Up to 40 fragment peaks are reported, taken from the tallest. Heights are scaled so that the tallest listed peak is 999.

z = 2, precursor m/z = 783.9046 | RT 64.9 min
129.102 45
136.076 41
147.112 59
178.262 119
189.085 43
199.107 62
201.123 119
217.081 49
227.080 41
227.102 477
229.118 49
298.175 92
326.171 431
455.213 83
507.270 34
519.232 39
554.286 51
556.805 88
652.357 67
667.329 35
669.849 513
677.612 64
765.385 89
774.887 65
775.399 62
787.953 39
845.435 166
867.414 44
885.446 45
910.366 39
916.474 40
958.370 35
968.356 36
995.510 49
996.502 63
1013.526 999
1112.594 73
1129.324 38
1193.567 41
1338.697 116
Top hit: EVPEVPAPTKNEEK - 0.99
Modified residues: none | Molecular formula: C68H111N17O25 | Calculated mass: 1565.7937 Da | Mass error: +0.6 ppm | Cleavages seen: 7 of 13 | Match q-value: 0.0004
Peaks accounted for: {"129.102": "y1-H2O+", "147.112": "y1+", "199.107": "internal PT", "201.123": "a2+", "227.102": "internal PE", "229.118": "b2+", "298.175": "a3+", "326.171": "b3+", "455.213": "b4+", "507.270": "y9++", "554.286": "b5+", "556.805": "y10++", "669.849": "y12++", "845.435": "y7+", "916.474": "y8+", "995.510": "y9-H2O+", "996.502": "y9-NH3+", "1013.526": "y9+", "1112.594": "y10+", "1338.697": "y12+"}

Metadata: The sample: organism: Saccharomyces cerevisiae. The enzyme used for digestion was trypsin. Fragmented by HCD.